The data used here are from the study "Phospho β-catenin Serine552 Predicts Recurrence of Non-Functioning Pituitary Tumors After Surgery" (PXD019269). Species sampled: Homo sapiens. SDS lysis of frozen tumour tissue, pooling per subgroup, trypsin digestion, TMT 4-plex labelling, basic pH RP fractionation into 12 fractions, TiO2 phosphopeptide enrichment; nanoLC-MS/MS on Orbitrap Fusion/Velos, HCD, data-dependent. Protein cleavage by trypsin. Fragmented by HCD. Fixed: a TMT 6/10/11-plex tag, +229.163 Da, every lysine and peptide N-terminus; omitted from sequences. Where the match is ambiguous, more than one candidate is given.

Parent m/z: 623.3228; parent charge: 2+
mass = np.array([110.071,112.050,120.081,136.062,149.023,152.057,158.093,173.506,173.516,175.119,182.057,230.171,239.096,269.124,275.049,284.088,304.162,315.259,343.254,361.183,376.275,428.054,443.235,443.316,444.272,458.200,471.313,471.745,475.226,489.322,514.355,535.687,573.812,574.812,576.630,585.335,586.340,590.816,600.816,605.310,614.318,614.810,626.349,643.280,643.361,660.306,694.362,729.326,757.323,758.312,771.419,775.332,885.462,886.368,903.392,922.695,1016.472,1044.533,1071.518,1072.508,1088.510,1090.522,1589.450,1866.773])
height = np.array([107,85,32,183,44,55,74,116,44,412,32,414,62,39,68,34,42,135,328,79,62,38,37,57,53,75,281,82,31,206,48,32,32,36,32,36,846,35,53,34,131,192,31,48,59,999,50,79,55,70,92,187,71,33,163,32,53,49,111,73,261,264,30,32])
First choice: LQN(+0.98)GQNGER (high)
Modifications: deamidation on N3
Formula: C47[13C]4H85N16[15N]O19
Precursor error: -0.1 ppm
Matched intensity: 65%
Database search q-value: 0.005
Organism: Homo sapiens
Matched peaks: 175.12 is y1, 304.16 is y2, 361.18 is y3, 475.23 is y4, 660.31 is y6, 775.33 is y7, 903.39 is y8, 343.25 is b1, 471.31 is b2, 586.34 is b3, 643.36 is b4, 771.42 is b5, 885.46 is b6, 1071.52 is b8, 158.09 is y1-NH3, 458.20 is y4-NH3, 643.28 is y6-NH3, 757.32 is y7-H2O, 758.31 is y7-NH3, 886.37 is y8-NH3, 315.26 is a1, 443.32 is a2, 614.32 is prec-H2O^2, 614.81 is prec-NH3^2, 230.17 is intact tag